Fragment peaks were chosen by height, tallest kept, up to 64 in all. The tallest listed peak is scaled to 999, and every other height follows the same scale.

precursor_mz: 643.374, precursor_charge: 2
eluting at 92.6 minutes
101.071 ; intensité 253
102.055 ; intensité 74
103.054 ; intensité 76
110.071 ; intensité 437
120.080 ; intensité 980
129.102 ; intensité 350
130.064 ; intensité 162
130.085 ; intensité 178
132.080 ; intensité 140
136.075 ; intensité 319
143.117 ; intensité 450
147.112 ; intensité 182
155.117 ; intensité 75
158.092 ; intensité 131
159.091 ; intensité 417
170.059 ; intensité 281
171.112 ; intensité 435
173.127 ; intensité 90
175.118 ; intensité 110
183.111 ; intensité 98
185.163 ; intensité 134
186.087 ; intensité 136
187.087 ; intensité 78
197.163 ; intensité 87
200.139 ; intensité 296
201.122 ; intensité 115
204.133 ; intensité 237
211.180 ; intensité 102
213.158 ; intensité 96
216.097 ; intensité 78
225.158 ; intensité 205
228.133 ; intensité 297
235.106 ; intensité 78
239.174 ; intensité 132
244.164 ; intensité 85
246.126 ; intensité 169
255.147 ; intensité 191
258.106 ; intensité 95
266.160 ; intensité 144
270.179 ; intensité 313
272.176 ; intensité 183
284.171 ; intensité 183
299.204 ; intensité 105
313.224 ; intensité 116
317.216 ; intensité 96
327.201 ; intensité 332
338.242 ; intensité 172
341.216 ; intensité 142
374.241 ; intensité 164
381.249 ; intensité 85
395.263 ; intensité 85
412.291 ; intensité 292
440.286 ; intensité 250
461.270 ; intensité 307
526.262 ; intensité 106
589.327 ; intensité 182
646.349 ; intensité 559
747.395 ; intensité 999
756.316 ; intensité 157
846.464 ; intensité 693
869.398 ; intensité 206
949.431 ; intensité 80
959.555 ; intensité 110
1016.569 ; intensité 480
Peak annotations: 147.112: y1 | 204.133: y2 | 317.216: y3 | 374.241: y4 | 461.270: y5 | 589.327: y7 | 646.349: y8 | 747.395: y9 | 846.464: y10 | 959.555: y11 | 1016.569: y12 | 171.112: b2 | 270.179: b3 | 327.201: b4 | 440.286: b5 | 129.102: y1-H2O | 130.085: y1-NH3 | 299.204: y3-H2O | 143.117: a2 | 412.291: a5 | 173.127: internal VT-CO | 183.111: internal VT-H2O | 185.163: internal LV-CO | 186.087: internal GGA | 201.122: internal VT | 213.158: internal LV | 216.097: internal TGG | 228.133: internal GLG
Possible peptides: {"GLVGLVTGGASGLGK": "90%"}
Monoisotopic mass: 1284.7402 Da
Matched intensity: 54%
Protein: 3-hydroxyacyl-CoA dehydrogenase type-2 (MEDL_30138, A0A8S3SHT2)
Protein's organism: Mytilus edulis
Measured neutral mass: 1284.733 Da
Order not shown by the fragments: G1-L2, G9-A10

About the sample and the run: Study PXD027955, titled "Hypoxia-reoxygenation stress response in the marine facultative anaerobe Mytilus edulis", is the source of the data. Species of origin: Mytilus edulis. Experimental condition: material: digestive gland mitochondria; extract: phosphoprotein enrichment; treatment: hypoxia-reoxygenation (10 min anoxia, 15 min reoxygenation). Protease: trypsin. Instrument for these spectra: Q Exactive.